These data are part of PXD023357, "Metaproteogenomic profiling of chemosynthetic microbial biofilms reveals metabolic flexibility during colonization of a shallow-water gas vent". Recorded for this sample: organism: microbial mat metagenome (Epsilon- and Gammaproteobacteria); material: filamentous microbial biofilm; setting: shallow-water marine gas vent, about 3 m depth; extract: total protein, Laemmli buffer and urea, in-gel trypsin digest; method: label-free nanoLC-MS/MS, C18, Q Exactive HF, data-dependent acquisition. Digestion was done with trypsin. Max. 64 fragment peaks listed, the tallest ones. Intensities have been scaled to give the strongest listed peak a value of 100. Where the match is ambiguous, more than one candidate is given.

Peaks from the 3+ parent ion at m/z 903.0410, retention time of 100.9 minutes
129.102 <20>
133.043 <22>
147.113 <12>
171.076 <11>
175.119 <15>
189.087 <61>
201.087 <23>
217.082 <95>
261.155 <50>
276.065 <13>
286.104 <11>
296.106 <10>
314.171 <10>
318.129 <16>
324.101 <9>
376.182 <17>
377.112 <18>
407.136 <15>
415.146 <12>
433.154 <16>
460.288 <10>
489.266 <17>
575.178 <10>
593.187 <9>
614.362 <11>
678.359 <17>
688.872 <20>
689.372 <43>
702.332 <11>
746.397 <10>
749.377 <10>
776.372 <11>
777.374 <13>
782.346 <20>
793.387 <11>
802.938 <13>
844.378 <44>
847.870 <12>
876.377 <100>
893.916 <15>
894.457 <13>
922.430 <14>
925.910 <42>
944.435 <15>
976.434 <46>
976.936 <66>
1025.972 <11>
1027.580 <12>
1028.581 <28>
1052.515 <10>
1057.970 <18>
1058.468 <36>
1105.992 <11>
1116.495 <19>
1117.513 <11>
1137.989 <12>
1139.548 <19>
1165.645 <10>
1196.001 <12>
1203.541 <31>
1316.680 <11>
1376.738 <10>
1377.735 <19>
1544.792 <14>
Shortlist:
  AETDC[Carbamidomethyl]YTTAM[Oxidation]C[Carbamidomethyl]ALSGHEDAM[Oxidation]ATIR - highly likely, 90%
PTMs: carbamidomethylation on C5, oxidation on M10, carbamidomethylation on C11 and oxidation on M20; Monoisotopic mass: 2706.1030 Da; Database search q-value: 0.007; Measured neutral mass: 2706.101 Da; Order not fixed by the main ion series: A1-E2, T3-A9, M10-L13, S14-H16, A19-M20, A21-I23
Labelled peaks: 133.043 Imm-C(cam); 175.119 y(1); 201.087 b(2); 460.288 y(4); 614.362 y(6)-CH4SO; 678.359 y(6); 793.387 y(7); 847.870 y(15)^2; 922.430 y(8); 1052.515 y(10)-CH4SO; 1139.548 y(11)-CH4SO; 1203.541 y(11)
Apparently also in the isolation window: AEINPNHPNLTILDNK, charge 2, m/z 901.97; its peaks: 147.113 y(1); 261.155 y(2); 314.171 b(3); 376.182 y(3); 489.266 y(4); 776.372 b(7); 1027.580 y(9)